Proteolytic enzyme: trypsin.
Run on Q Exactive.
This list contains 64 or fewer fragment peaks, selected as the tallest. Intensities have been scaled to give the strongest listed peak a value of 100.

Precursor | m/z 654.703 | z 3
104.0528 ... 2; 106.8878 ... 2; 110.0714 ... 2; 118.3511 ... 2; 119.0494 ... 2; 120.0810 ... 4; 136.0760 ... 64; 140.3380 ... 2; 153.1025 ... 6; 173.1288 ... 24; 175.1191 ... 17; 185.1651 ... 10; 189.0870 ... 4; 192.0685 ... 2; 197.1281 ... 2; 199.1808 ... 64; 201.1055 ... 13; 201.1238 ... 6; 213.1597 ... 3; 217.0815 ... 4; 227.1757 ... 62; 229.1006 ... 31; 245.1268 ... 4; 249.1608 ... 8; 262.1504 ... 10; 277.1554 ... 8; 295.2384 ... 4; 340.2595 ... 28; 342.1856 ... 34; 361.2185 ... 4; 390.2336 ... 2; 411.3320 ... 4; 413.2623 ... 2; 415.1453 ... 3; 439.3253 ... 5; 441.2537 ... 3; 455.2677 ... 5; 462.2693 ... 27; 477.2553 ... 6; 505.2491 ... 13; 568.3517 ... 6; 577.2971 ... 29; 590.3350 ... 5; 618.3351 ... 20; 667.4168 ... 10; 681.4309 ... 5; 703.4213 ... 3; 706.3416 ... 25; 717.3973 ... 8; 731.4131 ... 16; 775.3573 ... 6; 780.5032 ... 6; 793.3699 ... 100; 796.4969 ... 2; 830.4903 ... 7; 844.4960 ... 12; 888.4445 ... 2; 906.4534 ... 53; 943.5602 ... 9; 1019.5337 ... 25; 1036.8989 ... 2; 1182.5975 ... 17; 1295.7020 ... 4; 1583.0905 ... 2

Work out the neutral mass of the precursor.
Multiplying (m/z − 1.00728) by 3 gives a neutral mass of 1961.087 Da.

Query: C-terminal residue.
Arginine (R)

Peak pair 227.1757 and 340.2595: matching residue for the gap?
The observed gap, 113.0838, agrees with the residue mass of leucine or isoleucine (L/I), 113.0841.

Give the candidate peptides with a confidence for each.
* LLIVPMLYLISEDTVSR | 0.99

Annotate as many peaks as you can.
[(104.0528, "immonium M"), (136.0760, "immonium Y"), (173.1288, "int IS-28"), (175.1191, "y1"), (185.1651, "int IV-28"), (189.0870, "int SE-28"), (197.1281, "int VP"), (199.1808, "a2"), (201.1055, "int PM-28"), (201.1238, "int IS"), (213.1597, "int IV"), (217.0815, "int SE"), (227.1757, "b2"), (229.1006, "int PM"), (245.1268, "y2-17"), (249.1608, "int LY-28"), (262.1504, "y2"), (277.1554, "int LY"), (340.2595, "b3"), (342.1856, "int PML"), (361.2185, "y3"), (411.3320, "a4"), (439.3253, "b4"), (441.2537, "int IVPM"), (462.2693, "y4"), (505.2491, "int PMLY"), (577.2971, "y5"), (618.3351, "int PMLYL"), (667.4168, "b6"), (706.3416, "y6"), (731.4131, "int PMLYLI"), (775.3573, "y7-18"), (780.5032, "b7"), (793.3699, "y7"), (888.4445, "y8-18"), (906.4534, "y8"), (943.5602, "b8"), (1019.5337, "y9"), (1182.5975, "y10"), (1295.7020, "y11")]

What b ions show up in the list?
b2, b3, b4, b6, b7 and b8.

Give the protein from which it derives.
Beta-galactosidase GanA (ganA, O07012), residues 456 to 472.

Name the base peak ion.
m/z 793.3699, ion y7, the last 7 residues (SEDTVSR), charge 1+.